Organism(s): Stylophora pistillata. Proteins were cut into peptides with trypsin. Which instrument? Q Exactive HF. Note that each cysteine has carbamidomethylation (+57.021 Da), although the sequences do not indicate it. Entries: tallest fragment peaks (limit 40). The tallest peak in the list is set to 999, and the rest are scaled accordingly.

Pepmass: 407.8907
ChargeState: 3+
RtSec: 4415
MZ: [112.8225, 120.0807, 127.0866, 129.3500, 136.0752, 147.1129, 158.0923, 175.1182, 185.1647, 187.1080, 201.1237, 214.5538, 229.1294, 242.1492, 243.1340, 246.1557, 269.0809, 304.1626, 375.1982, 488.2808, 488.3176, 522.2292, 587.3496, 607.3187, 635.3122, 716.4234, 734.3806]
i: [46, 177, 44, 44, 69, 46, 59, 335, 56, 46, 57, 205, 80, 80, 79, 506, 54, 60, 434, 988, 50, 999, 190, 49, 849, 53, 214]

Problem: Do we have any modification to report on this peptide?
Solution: No reportable modification.

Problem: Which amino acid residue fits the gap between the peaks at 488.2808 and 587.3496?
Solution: The interval measures 99.0688 and matches valine (V), residue mass 99.0684.

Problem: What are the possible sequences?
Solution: SRYDLVIEAR
Estimated confidence: secure

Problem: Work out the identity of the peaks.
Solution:
136.0752	immonium Y
158.0923	y1-NH3
175.1182	y1
229.1294	y2-NH3
243.1340	IE internal
246.1557	y2
375.1982	y3
488.2808	y4
522.2292	b4
587.3496	y5
607.3187	a5
635.3122	b5
734.3806	b6

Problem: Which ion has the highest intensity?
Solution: At m/z 522.2292: b4, corresponding to the first 4 residues (SRYD), charge 1+.

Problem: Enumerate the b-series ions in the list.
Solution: b4, b5 and b6.

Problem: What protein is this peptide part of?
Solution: Protein dachsous (ds, A0A2B4RUG8), residues 1797 to 1806.

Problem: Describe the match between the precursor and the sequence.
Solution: By calculation the m/z is 407.8911, which means an error of -0.9 ppm.